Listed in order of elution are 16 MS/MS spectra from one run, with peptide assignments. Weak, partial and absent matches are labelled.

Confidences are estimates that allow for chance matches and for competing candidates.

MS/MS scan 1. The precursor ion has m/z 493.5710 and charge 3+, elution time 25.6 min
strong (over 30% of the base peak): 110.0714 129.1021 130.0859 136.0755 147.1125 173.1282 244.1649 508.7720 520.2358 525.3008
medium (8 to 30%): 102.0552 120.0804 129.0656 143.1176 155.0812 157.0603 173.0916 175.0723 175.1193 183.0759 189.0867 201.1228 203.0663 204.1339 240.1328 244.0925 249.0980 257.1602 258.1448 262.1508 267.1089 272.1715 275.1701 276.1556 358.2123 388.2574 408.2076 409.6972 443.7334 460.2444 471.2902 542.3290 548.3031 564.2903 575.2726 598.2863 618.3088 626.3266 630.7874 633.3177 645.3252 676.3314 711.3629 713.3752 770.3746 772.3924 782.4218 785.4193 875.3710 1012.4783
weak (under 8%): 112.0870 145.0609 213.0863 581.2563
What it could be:
- SIEHNQHIEESR (0.99)
Annotation: y(1) (175.1193), y(2) (262.1508), y(4) (520.2358), y(5) (633.3177), y(6) (770.3746), y(8) (1012.4783), y(9)^2+ (575.2726), b(2) (201.1228), y(10)-H2O^2+ (630.7874), a(2) (173.1282), E immonium (102.0552), H immonium (110.0714), R-NH3 immonium (112.0870)

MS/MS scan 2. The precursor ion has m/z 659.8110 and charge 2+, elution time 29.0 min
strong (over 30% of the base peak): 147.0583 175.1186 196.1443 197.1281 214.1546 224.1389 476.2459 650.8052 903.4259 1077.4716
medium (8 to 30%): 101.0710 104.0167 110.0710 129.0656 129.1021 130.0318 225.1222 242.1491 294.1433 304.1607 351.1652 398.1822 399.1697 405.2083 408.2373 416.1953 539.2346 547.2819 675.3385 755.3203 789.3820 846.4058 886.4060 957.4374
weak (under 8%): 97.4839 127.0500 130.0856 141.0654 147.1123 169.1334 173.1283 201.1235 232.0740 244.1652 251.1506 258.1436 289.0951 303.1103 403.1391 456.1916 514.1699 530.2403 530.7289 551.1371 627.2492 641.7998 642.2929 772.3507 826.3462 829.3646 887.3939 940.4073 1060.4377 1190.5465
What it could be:
- QLC(+71.04)GGNQAATER (0.90)
Annotation: y(1) (175.1186), y(2) (304.1607), y(3) (405.2083), y(4) (476.2459), y(5) (547.2819), y(6) (675.3385), y(7) (789.3820), y(8) (846.4058), y(9) (903.4259), y(10) (1077.4716), y(10)^2+ (539.2346), y(11) (1190.5465), b(2) (242.1491), b(3) (416.1953), b(5) (530.2403), y(9)-NH3 (886.4060), y(10)-NH3 (1060.4377), y(10)-NH3^2+ (530.7289), b(2)-H2O (224.1389), b(2)-NH3 (225.1222), b(3)-H2O (398.1822), b(3)-NH3 (399.1697), b(4)-NH3 (456.1916), b(6)-NH3 (627.2492), b(8)-NH3 (826.3462), a(1) (101.0710), a(2) (214.1546), parent-H2O^2+ (650.8052), int(C(+71.04)G) (232.0740), int(C(+71.04)GG) (289.0951), int(C(+71.04)GGN) (403.1391)

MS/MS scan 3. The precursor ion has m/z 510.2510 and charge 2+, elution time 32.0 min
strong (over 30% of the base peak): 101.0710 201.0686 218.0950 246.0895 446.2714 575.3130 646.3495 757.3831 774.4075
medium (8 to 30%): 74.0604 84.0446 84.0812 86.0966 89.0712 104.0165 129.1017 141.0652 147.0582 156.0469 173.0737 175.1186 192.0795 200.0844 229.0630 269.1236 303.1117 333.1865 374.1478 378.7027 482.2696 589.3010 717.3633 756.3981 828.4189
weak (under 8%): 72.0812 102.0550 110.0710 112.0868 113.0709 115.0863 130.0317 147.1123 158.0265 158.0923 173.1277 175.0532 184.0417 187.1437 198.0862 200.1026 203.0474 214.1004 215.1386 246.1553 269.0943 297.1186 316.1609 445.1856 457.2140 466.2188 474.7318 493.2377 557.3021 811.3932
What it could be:
- AC(+71.04)QAELSAR (0.90)
Annotation: y(1) (175.1186), y(2) (246.1553), y(3) (333.1865), y(4) (446.2714), y(5) (575.3130), y(6) (646.3495), y(7) (774.4075), y(8)^2+ (474.7318), b(2) (246.0895), b(3) (374.1478), b(4) (445.1856), y(1)-NH3 (158.0923), y(3)-NH3 (316.1609), y(5)-H2O (557.3021), y(7)-H2O (756.3981), y(7)-NH3 (757.3831), y(7)-H2O^2+ (378.7027), y(8)-NH3^2+ (466.2188), a(2) (218.0950), int(QA) (200.1026), int(C(+71.04)Q) (303.1117), E-H2O immonium (84.0446), L/I immonium (86.0966), Q immonium (101.0710), E immonium (102.0550), R-NH3 immonium (112.0868)

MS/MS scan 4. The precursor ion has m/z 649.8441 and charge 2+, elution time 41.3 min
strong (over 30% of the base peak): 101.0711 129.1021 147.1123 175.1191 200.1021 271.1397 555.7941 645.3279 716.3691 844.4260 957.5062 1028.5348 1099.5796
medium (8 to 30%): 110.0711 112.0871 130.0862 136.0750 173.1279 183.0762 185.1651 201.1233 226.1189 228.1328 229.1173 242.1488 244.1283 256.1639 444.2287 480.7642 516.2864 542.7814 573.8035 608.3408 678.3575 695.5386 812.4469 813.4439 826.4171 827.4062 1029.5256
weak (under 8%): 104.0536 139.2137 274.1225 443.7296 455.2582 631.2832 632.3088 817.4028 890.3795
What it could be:
- AQAALQAQ(+0.98)QVNR (0.55)
- AQAALQAQQVN(+0.98)R (0.40)
The doubt is over which residue is modified.
Annotation for the first candidate: y(1) (175.1191), y(4) (516.2864), y(5) (645.3279), y(6) (716.3691), y(7) (844.4260), y(8) (957.5062), y(9) (1028.5348), y(10) (1099.5796), b(2) (200.1021), b(3) (271.1397), b(5) (455.2582), y(7)-NH3 (827.4062), b(2)-NH3 (183.0762), int(QV) (228.1328), int(LQ) (242.1488), int(AAL) (256.1639), Q immonium (101.0711), R-NH3 immonium (112.0871)

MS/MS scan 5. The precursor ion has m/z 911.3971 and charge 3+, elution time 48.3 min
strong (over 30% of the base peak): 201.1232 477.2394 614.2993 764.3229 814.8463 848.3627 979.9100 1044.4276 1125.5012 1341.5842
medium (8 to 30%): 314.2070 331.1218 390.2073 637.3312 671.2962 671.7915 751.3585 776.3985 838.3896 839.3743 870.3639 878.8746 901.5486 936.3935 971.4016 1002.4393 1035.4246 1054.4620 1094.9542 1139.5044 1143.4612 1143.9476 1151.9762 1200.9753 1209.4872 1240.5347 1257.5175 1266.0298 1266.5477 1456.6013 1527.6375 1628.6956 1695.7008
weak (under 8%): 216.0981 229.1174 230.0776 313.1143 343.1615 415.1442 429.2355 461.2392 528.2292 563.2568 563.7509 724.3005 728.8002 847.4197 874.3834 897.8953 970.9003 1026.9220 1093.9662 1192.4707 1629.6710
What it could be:
- GSNASQYDNVPGGESEHGASAEEGPER via the M+1 peak (0.35)
- GSN(+0.98)ASQYDNVPGGESEHGASAEEGPER (0.25)
- something else (0.40)
A deamidated peptide is hard to tell from a heavier isotope of the unmodified one.
Annotation for the first candidate: y(8) (874.3834), y(10) (1002.4393), y(11) (1139.5044), y(17) (1695.7008), y(17)^2+ (848.3627), y(18)^2+ (897.8953), y(21)^2+ (1093.9662), y(17)-H2O^2+ (839.3743), b(4)-NH3 (313.1143)

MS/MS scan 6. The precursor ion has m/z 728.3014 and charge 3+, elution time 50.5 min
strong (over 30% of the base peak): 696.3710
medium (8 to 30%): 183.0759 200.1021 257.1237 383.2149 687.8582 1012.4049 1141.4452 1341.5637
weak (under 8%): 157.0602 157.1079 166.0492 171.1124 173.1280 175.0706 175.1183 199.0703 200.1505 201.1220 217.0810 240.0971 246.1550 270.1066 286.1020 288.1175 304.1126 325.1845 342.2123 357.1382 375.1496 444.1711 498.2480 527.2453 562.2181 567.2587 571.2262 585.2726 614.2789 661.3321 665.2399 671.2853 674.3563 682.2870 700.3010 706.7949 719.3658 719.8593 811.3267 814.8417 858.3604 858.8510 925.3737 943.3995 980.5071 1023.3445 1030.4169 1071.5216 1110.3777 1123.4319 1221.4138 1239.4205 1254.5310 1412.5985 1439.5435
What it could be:
- AQGLSSEASIESNEDS(+79.97)DHAR (0.90)
Annotation: y(1) (175.1183), y(2) (246.1550), y(3) (383.2149), y(4) (498.2480), y(5) (665.2399), y(8) (1023.3445), y(9) (1110.3777), y(10) (1239.4205), y(12) (1439.5435), b(2) (200.1021), b(3) (257.1237), y(1)-H2O (157.1079), y(5)-H3PO4 (567.2587), y(6)-H3PO4 (682.2870), y(7)-H3PO4 (811.3267), y(8)-H3PO4 (925.3737), y(9)-H3PO4 (1012.4049), y(10)-H3PO4 (1141.4452), y(10)-H2O (1221.4138), y(10)-H3PO4^2+ (571.2262), y(11)-H3PO4 (1254.5310), y(12)-H3PO4 (1341.5637), y(12)-H3PO4^2+ (671.2853), y(13)-H3PO4 (1412.5985), y(13)-H3PO4^2+ (706.7949), y(15)-H3PO4^2+ (814.8417), y(16)-H3PO4^2+ (858.3604), y(18)-H3PO4^2+ (943.3995), b(2)-NH3 (183.0759), b(3)-NH3 (240.0971), b(6)-NH3 (527.2453), int(SS-H2O) (157.0602), int(GL) (171.1124), int(LS-CO) (173.1280), int(SS) (175.0706), int(SE-H2O) (199.0703), int(LS) (201.1220), int(SE) (217.0810), int(SEA-H2O) (270.1066), int(SSE-H2O) (286.1020), int(SEA) (288.1175), int(SSE) (304.1126), int(SSEA) (375.1496)

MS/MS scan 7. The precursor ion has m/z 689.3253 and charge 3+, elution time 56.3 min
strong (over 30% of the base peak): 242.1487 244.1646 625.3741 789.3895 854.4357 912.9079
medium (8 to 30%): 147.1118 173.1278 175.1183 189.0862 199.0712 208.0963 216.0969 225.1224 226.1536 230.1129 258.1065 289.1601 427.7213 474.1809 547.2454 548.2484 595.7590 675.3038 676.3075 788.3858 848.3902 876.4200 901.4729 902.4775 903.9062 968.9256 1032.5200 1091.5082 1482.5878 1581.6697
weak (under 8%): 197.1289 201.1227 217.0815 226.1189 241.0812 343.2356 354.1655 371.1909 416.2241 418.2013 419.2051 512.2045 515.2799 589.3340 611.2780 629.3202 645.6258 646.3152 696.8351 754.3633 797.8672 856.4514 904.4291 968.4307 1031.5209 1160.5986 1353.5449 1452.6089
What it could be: unknown

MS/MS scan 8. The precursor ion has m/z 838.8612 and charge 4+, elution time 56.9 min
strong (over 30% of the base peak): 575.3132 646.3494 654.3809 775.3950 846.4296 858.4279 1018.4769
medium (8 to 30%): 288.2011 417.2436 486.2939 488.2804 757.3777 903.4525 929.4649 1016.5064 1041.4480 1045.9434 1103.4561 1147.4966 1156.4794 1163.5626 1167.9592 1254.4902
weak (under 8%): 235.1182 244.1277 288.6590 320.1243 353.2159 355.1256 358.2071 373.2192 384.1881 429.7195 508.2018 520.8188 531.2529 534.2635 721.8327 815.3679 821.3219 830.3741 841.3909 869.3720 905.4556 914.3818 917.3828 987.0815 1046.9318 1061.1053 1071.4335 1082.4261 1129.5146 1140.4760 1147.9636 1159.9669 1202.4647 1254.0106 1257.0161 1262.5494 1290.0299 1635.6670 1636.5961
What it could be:
- TAM(+15.99)STPHVAEPAENEHDEQDEN(+0.98)GAEASAELR (0.98)
Annotation: y(2) (288.2011), y(3) (417.2436), y(4) (488.2804), y(5) (575.3132), y(6) (646.3494), y(7) (775.3950), y(8) (846.4296), y(9) (903.4525), y(10) (1018.4769), y(12) (1262.5494), y(21)^2+ (1156.4794), b(3) (320.1243), b(5) (508.2018), b(8) (841.3909), b(10) (1041.4480), b(17)^2+ (917.3828), b(19)^2+ (1045.9434), b(20)^2+ (1103.4561), b(21)^2+ (1167.9592), b(23)^2+ (1254.0106), y(7)-H2O (757.3777), y(11)-H2O (1129.5146), y(21)-H2O^2+ (1147.4966), y(21)-NH3^2+ (1147.9636), int(PH) (235.1182), int(PHVAE) (534.2635)

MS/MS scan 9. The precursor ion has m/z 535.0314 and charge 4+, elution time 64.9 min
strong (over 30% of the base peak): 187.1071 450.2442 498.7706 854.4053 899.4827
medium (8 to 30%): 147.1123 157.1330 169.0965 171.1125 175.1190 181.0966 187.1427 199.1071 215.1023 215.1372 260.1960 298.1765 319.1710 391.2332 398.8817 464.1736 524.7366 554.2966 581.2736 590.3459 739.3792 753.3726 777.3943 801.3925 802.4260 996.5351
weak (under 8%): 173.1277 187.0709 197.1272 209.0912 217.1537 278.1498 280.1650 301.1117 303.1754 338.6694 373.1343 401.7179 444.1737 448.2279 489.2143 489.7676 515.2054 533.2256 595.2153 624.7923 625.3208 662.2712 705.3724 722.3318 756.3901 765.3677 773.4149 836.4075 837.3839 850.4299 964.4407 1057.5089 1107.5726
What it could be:
- LTTLAN(+0.98)GEAAPTPPPDSEVKK (0.85)
- something else (0.15)
Annotation: y(1) (147.1123), y(5) (590.3459), y(6) (705.3724), y(7) (802.4260), y(7)^2+ (401.7179), y(8) (899.4827), y(8)^2+ (450.2442), y(9) (996.5351), y(9)^2+ (498.7706), y(11)^3+ (398.8817), b(2) (215.1372), b(8) (801.3925), y(9)-H2O^2+ (489.7676), y(15)-NH3^2+ (753.3726), b(2)-H2O (197.1272), b(3)-H2O (298.1765), a(2) (187.1427), int(AN(+0.98)GE) (373.1343)

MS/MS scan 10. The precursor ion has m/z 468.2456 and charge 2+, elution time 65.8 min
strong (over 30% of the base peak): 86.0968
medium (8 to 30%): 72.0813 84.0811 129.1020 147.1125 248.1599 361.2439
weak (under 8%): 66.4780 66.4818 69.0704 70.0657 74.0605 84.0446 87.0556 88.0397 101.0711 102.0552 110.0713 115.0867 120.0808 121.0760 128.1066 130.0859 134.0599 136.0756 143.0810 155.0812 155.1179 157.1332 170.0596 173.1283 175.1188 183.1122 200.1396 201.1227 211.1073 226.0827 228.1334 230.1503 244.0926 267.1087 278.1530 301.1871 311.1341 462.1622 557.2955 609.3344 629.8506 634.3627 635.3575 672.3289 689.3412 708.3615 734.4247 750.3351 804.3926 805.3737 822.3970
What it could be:
- INEW(+31.99)LTK (0.90)
Annotation: y(1) (147.1125), y(2) (248.1599), y(3) (361.2439), y(5) (708.3615), y(6) (822.3970), b(2) (228.1334), y(1)-H2O (129.1020), y(1)-NH3 (130.0859), y(2)-H2O (230.1503), y(6)-H2O (804.3926), y(6)-NH3 (805.3737), b(2)-NH3 (211.1073), a(2) (200.1396), int(NE-H2O) (226.0827), int(NE) (244.0926), int(NEW(+31.99)) (462.1622), T immonium (74.0605), E-H2O immonium (84.0446), K-NH3 immonium (84.0811), L/I immonium (86.0968), N immonium (87.0556), E immonium (102.0552)

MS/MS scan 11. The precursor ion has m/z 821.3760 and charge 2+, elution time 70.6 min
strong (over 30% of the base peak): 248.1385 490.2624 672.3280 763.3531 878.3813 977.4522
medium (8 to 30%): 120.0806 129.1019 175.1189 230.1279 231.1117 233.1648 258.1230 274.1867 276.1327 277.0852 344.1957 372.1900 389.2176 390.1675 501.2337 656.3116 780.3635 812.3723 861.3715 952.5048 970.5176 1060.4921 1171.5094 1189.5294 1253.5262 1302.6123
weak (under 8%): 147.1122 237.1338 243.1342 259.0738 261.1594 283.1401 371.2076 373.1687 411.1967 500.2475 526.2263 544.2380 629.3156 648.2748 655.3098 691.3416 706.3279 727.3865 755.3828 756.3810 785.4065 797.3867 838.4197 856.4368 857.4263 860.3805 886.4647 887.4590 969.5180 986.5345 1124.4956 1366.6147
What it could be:
- QFIEM(+15.99)VN(+0.98)GTDSEVR (0.99)
Annotation: y(1) (175.1189), y(2) (274.1867), y(4) (490.2624), y(6) (706.3279), y(7) (763.3531), y(8) (878.3813), y(9) (977.4522), y(10) (1124.4956), y(11) (1253.5262), y(12) (1366.6147), b(2) (276.1327), b(3) (389.2176), y(8)-H2O (860.3805), y(10)-CH4SO (1060.4921), y(11)-CH4SO (1189.5294), y(12)-CH4SO (1302.6123), b(2)-H2O (258.1230), b(3)-H2O (371.2076), b(3)-NH3 (372.1900), b(4)-H2O (500.2475), b(4)-NH3 (501.2337), b(5)-NH3 (648.2748), b(7)-H2O (861.3715), a(2) (248.1385), parent-H2O^2+ (812.3723), int(FI-CO) (233.1648), int(IE) (243.1342), int(EM(+15.99)-H2O) (259.0738), int(FI) (261.1594), int(EM(+15.99)) (277.0852), int(VN(+0.98)GT) (373.1687), int(IEM(+15.99)) (390.1675), F immonium (120.0806)

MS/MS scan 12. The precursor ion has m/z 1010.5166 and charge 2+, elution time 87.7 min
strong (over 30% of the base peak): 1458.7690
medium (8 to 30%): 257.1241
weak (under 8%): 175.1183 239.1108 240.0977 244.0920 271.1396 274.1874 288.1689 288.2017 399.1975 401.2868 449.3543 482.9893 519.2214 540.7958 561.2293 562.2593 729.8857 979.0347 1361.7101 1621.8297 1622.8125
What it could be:
- AAQQYPGNYEQQQILIR (0.90)
Annotation: y(1) (175.1183), y(2) (288.2017), y(3) (401.2868), y(11) (1361.7101), y(12) (1458.7690), y(12)^2+ (729.8857), y(13) (1621.8297), b(3) (271.1396), b(4) (399.1975), b(5) (562.2593), int(QQ) (257.1241), int(PGNYE) (561.2293)

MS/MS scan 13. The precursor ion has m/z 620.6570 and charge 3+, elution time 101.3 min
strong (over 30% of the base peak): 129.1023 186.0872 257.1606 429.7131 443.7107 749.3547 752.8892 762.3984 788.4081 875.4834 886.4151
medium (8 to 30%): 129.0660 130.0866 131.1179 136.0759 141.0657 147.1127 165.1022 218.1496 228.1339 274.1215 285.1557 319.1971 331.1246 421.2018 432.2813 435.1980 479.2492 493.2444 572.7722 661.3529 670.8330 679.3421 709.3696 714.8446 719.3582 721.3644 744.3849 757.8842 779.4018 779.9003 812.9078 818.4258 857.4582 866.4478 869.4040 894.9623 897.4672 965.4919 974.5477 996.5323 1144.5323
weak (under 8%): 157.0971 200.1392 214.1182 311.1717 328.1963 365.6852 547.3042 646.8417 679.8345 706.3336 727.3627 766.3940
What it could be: no reliable match

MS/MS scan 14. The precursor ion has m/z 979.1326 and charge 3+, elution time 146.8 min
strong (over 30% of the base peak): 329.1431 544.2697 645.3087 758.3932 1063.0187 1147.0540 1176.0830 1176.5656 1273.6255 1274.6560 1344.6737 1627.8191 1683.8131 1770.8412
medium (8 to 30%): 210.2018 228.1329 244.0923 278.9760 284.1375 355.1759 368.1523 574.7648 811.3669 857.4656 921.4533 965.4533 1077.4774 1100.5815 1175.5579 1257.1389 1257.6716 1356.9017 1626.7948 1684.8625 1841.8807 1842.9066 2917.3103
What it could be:
- AQEADAGPAPWASGPNAAC(+57.02)E(+14.02)LVLTTMHR (0.85)
- something else (0.15)
Annotation: y(4) (544.2697), y(5) (645.3087), y(6) (758.3932), y(7) (857.4656), y(10) (1273.6255), y(11) (1344.6737), y(14) (1626.7948), y(15) (1683.8131), y(16) (1770.8412), y(17) (1841.8807), y(17)^2+ (921.4533), y(19)^2+ (1063.0187), y(21)^2+ (1147.0540), y(22)^2+ (1175.5579), b(3) (329.1431), b(9) (811.3669), b(11)-NH3 (1077.4774), int(DAG) (244.0923), int(PW) (284.1375), int(APW) (355.1759)

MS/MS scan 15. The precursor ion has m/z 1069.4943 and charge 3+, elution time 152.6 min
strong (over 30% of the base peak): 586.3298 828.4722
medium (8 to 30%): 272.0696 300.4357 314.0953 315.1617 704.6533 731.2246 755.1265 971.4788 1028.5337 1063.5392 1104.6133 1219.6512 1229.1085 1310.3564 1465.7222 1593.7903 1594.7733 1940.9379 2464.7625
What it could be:
- EC(+57.02)SQDESTAAAIFTVQMDDYLGGKPVQSR via the M+3 peak (0.75)
- EC(+57.02)SQDESTAAAIFTVQ(+0.98)MDDYLGGKPVQSR via the M+2 peak (0.15)
A deamidated peptide is hard to tell from a heavier isotope of the unmodified one.
Annotation for the first candidate: y(5) (586.3298), y(8) (828.4722), y(10) (1104.6133), y(11) (1219.6512), y(13) (1465.7222), y(14) (1593.7903), y(17) (1940.9379), b(2)-H2O (272.0696), b(6)-H2O (731.2246)

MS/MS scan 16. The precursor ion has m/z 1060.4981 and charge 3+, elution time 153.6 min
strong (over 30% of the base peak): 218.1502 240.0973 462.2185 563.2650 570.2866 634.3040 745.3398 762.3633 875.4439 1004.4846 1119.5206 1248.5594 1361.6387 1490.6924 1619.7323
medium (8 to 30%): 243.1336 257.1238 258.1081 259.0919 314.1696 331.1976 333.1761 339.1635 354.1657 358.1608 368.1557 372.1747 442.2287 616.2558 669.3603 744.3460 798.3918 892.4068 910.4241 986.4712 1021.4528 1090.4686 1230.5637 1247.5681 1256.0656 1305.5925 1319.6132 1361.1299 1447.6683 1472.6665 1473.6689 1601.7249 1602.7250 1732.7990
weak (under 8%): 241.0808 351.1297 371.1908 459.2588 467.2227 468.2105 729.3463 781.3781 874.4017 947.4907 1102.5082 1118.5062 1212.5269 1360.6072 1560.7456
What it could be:
- ALEQQVEEM(+31.99)KTQLEELEDELQATEDAK (0.85)
- something else (0.15)
Annotation: y(2) (218.1502), y(3) (333.1761), y(4) (462.2185), y(5) (563.2650), y(6) (634.3040), y(7) (762.3633), y(8) (875.4439), y(9) (1004.4846), y(10) (1119.5206), y(11) (1248.5594), y(12) (1361.6387), y(13) (1490.6924), y(14) (1619.7323), y(15) (1732.7990), y(21)^2+ (1256.0656), y(22)^2+ (1305.5925), b(3) (314.1696), b(4) (442.2287), b(5) (570.2866), b(6) (669.3603), b(7) (798.3918), b(9) (1090.4686), b(11) (1319.6132), b(12) (1447.6683), b(13) (1560.7456), y(7)-H2O (744.3460), y(7)-NH3 (745.3398), y(9)-H2O (986.4712), y(11)-H2O (1230.5637), y(13)-H2O (1472.6665), y(13)-NH3 (1473.6689), y(14)-H2O (1601.7249), y(19)-NH3^2+ (1118.5062), y(21)-NH3^2+ (1247.5681), y(23)-H2O^2+ (1360.6072), y(23)-NH3^2+ (1361.1299), b(7)-NH3 (781.3781), b(8)-NH3 (910.4241), int(EQ-H2O) (240.0973), int(EE-H2O) (241.0808), int(LE) (243.1336), int(QQ) (257.1238), int(EQ) (258.1081), int(EE) (259.0919), int(LEE-H2O) (354.1657), int(VEE) (358.1608), int(LEQ) (371.1908), int(LEE) (372.1747), y(14)-H2O M+1 (1602.7250)

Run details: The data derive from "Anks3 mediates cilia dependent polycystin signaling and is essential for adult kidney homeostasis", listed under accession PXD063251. Organism: Mus musculus. The study asks how Anks3 mediates cilia-dependent polycystin signaling in the kidney. Anks3 was immunoprecipitated from primary kidney cell cultures of an inducible Pkd1 conditional mouse line, with (Pkd1 knockout) or without (wild type) in vitro doxycycline induction, three mice each. The Anks3 interactors and phosphorylation changes were compared by label-free proteomics. Sample details: strain: Pkd1 flox/flox; Pax8rtTA; TetOCre; material: primary kidney cell culture; extract: anti-Anks3 immunoprecipitate, 75 kDa gel band. The protease here was trypsin. For these measurements the instrument was Q Exactive Plus.